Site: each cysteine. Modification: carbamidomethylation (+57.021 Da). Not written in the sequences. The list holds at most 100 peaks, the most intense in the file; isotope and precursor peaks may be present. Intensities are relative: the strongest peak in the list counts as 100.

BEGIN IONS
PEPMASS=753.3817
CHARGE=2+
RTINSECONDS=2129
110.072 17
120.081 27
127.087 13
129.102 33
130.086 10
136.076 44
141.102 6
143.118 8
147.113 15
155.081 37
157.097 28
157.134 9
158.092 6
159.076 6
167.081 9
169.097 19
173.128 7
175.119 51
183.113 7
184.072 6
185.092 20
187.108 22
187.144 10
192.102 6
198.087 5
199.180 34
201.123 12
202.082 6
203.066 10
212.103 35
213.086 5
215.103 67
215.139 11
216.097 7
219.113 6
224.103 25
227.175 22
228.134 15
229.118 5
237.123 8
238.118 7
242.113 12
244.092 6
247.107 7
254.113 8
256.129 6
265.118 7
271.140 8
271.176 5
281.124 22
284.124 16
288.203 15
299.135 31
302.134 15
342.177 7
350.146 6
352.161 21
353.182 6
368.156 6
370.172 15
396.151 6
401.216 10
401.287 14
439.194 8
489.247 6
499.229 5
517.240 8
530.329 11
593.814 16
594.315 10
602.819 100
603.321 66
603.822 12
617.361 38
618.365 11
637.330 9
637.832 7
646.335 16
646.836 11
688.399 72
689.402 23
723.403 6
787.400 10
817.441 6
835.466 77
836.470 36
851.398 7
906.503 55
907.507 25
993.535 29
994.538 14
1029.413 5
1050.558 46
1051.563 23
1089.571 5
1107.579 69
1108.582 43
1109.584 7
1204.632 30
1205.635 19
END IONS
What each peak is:
y1 +R 175.119
y2 +I 288.203
y3 +I 401.287
y4 +E 530.329
y5 +S 617.361
y6 +A 688.399
y7 +F 835.466
y8 +A 906.503
y9 +S 993.535
y10 +G 1050.558
y11 +G 1107.579
y12 +P 1204.632
y12 2+ 602.819
y13 2+ +S 646.335
b2 +VD 215.103
b3 +S 302.134
y1-NH3 158.092
y2-NH3 271.176
y11-H2O 1089.571
y12-H2O 2+ 593.814
y13-H2O 2+ 637.330
b3-H2O 284.124
a2 187.108
PG-CO internal 127.087
PG internal 155.081
SP-CO internal 157.097
SA internal 159.076
SP-H2O internal 167.081
GGS-H2O internal 184.072
SP internal 185.092
GSA-H2O internal 198.087
II-CO internal 199.180
GGS internal 202.082
DS internal 203.066
PGG internal 212.103
GSA internal 216.097
AF internal 219.113
SPG-H2O internal 224.103
II internal 227.175
SPG internal 242.113
SPGG internal 299.135
PGGSA internal 370.172
PGGSAF internal 517.240
imm(F) 120.081
y12-H2O 2+ iso1 594.315
y12 2+ iso1 603.321
y12 2+ iso2 603.822
y5 iso1 618.365
y13-H2O 2+ iso1 637.832
y13 2+ iso1 646.836
y6 iso1 689.402
y7 iso1 836.470
y8 iso1 907.507
y9 iso1 994.538
y10 iso1 1051.563
y11 iso1 1108.582
y11 iso2 1109.584
y12 iso1 1205.635
Plausible peptides:
1) VDSPGGSAFASEIIR - 99%
Modified residues: none | Theoretical neutral mass: 1504.7522 Da | Intensity explained: 77% | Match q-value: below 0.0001 | Source protein: Protease IV (Endopeptidase IV) (sppA, B6EIH4) | Location: 372-386 | Neutral mass: 1504.749 Da

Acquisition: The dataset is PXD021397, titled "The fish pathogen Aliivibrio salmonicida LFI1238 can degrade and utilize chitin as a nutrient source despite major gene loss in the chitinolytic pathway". Material from Aliivibrio salmonicida LFI1238 was analysed. Sample conditions: strain: LFI1238; medium: minimal medium with 1% beta-chitin as sole carbon source; time: mid-exponential phase. Proteolytic enzyme: trypsin. Instrument: Q Exactive; fragmentation: HCD.